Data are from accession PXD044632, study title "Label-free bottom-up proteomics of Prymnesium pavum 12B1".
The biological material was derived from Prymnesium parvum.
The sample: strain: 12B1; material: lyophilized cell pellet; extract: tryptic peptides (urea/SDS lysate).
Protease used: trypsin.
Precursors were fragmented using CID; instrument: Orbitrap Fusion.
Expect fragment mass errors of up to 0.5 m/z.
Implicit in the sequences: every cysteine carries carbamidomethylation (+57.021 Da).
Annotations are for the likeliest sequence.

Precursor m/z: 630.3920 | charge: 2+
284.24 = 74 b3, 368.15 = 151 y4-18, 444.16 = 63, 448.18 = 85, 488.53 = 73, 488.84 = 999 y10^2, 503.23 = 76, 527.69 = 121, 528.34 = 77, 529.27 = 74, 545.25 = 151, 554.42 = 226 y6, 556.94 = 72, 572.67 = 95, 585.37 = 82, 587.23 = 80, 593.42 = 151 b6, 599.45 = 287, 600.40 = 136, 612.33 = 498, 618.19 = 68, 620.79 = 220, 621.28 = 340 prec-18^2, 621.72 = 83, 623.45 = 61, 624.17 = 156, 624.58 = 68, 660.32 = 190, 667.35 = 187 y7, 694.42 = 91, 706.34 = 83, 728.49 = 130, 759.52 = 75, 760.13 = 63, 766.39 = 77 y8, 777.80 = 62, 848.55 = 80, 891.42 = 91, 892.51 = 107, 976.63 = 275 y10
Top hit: AVIPLVLPAGGPR
How sure: 0.90
PTMs: none | Formula: C59H102N16O14 | Calculated mass: 1258.7761 Da | Error: -5.3 ppm | Explained intensity: 41% | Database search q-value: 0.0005 | Observed mass: 1258.769 Da